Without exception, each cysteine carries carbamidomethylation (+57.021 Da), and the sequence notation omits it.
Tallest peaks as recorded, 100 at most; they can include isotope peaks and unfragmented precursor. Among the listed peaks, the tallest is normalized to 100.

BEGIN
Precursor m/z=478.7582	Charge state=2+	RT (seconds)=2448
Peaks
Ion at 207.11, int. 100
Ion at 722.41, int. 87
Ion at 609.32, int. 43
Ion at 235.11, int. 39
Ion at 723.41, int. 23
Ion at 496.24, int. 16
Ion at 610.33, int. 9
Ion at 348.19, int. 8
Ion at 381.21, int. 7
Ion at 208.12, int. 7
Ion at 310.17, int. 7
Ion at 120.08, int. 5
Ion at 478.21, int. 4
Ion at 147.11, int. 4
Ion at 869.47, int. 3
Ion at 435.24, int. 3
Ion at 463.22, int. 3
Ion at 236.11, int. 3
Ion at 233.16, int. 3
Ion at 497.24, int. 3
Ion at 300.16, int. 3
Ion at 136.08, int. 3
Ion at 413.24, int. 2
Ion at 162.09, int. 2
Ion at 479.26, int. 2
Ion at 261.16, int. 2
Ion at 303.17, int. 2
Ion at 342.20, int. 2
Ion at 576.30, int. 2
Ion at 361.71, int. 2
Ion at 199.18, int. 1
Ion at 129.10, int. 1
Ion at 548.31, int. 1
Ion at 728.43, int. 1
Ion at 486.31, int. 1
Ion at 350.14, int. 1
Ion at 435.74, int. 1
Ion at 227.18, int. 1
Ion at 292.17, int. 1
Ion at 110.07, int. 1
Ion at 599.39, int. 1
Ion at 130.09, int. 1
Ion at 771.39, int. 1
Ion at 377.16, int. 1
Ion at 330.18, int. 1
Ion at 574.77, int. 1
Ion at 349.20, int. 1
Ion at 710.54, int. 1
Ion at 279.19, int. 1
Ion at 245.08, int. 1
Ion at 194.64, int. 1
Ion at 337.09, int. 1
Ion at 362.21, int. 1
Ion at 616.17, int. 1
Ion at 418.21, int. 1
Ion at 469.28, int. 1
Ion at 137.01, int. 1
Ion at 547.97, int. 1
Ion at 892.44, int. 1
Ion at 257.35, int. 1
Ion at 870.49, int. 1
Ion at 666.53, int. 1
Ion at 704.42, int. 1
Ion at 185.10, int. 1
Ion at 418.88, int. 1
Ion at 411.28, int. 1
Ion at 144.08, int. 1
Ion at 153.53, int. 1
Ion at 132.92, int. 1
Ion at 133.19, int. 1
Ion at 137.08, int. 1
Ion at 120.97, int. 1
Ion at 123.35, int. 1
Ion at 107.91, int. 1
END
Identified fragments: 147.11 = y1 +K, 310.17 = y2 +Y, 381.21 = y3 +A, 496.24 = y4 +D, 609.32 = y5 +L, 722.41 = y6 +L, 361.71 = y6++, 869.47 = y7 +F, 435.24 = y7++, 235.11 = b2 +SF, 348.19 = b3 +L, 576.30 = b5 +LD, 129.10 = y1-H2O, 130.09 = y1-NH3, 292.17 = y2-H2O, 330.18 = b3-H2O, 207.11 = a2, 548.31 = a5, 199.18 = internal LL-CO, 227.18 = internal LL, 233.16 = internal FL-CO, 261.16 = internal FL, 300.16 = internal LDA, 342.20 = internal LLD, 350.14 = internal DAY, 413.24 = internal LLDA, 463.22 = internal LDAY, 120.08 = imm. F, 136.08 = imm. Y, 137.08 = imm. Y M+1, 208.12 = a2 M+1, 236.11 = b2 M+1, 349.20 = b3 M+1, 362.21 = y6++ M+1, 435.74 = y7++ M+1, 497.24 = y4 M+1, 610.33 = y5 M+1, 723.41 = y6 M+1
Top candidate: SFLLDAYK - confident
PTMs: none
Molecular formula: C46H69N9O13
Matched intensity: 92%
Bonds covered: 7 of 7
Measured neutral mass: 955.502 Da
Stretches of unproven order: none

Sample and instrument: Experimental condition: run type: standard. Fragmented using HCD. The sample consists of synthetic peptides.